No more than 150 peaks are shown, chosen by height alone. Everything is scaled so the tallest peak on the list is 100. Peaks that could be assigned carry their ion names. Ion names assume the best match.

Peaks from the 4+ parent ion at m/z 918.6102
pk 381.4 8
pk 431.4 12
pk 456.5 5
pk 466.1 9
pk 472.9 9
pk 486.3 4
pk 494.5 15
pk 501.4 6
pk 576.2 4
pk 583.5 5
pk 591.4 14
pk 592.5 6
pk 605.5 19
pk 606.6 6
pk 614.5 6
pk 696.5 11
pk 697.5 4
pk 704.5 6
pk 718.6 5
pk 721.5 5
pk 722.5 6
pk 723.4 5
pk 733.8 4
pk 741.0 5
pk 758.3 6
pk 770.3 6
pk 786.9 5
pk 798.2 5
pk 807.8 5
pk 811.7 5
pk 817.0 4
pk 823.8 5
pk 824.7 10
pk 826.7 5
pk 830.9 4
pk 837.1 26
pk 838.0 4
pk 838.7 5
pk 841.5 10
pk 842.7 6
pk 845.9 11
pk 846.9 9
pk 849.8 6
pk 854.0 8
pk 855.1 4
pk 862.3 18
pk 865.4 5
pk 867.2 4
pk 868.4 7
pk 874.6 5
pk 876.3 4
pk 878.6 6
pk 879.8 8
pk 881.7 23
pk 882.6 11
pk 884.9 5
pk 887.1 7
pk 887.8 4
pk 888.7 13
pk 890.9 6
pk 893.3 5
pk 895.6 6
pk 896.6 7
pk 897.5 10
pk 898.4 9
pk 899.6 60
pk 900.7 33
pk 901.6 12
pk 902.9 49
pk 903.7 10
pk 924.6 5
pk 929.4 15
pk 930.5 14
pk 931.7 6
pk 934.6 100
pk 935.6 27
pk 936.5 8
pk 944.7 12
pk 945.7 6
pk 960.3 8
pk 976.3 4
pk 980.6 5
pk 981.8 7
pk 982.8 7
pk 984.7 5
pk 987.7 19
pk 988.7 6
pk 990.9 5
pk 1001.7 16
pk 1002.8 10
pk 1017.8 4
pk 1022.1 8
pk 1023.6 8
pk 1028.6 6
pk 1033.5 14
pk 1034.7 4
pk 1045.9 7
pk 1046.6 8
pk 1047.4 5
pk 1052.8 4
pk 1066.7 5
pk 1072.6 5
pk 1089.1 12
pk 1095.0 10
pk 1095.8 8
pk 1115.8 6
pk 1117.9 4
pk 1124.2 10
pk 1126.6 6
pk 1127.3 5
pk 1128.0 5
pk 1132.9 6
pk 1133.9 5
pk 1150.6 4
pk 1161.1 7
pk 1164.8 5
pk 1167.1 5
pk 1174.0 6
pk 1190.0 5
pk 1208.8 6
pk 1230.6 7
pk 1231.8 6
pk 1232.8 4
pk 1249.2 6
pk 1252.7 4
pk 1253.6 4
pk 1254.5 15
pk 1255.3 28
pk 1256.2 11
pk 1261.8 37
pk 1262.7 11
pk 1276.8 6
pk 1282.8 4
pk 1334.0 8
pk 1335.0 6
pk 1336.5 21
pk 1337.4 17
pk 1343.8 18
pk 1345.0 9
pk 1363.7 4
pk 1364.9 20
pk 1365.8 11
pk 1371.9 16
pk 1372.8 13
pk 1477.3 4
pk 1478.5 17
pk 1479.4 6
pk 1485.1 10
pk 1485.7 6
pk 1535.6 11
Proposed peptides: no confident match
Precursor neutral mass: 3670.412 Da

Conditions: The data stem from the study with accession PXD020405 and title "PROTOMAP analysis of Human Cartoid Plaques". Material from Homo sapiens was analysed. Sample details: material: carotid atherosclerotic plaque tissue; clinical group: carotid atherosclerosis; method: SDS-PAGE in-gel tryptic digest, label-free LC-MS/MS; fraction: gel band 2. Peptides were generated by digestion with trypsin. Peptides were fragmented with CID. The fragment scans are low resolution (about ±0.5 m/z).